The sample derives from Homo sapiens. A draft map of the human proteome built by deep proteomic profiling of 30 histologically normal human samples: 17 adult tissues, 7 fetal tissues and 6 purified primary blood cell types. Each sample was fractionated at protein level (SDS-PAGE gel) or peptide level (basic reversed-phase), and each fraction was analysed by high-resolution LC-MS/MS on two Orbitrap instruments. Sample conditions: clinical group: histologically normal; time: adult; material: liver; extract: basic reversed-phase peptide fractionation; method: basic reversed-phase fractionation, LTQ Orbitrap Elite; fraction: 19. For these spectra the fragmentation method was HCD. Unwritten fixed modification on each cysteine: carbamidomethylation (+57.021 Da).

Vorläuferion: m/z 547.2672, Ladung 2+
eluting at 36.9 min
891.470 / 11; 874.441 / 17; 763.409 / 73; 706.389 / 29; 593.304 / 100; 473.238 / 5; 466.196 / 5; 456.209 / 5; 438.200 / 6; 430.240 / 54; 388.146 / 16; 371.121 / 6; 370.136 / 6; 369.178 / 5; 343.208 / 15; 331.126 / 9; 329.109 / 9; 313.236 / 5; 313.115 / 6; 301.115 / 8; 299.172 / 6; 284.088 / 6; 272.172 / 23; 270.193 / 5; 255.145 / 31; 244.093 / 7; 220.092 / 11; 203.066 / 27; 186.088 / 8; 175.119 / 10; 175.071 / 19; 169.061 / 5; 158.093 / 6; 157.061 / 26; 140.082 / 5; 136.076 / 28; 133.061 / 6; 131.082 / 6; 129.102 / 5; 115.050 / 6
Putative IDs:
1. SDQGLYSAPR: 0.99
Monoisotopic mass: 1092.5200 Da; From protein: 3-mercaptopyruvate sulfurtransferase (MPST, P25325); Position in protein: 103-112; Taxon: Homo sapiens
Assignments: 136.076: Imm-Y, 158.093: y1-NH3, 175.071: a2, 175.119: y1, 186.088: internal QG, 203.066: b2, 244.093: internal DQ, 255.145: y2-NH3, 272.172: y2, 299.172: internal QGL, 301.115: internal DQG, 313.115: b3-H2O, 331.126: b3, 343.208: y3, 370.136: b4-H2O, 371.121: b4-NH3, 388.146: b4, 430.240: y4, 593.304: y5, 706.389: y6, 763.409: y7, 874.441: y8-NH3, 891.470: y8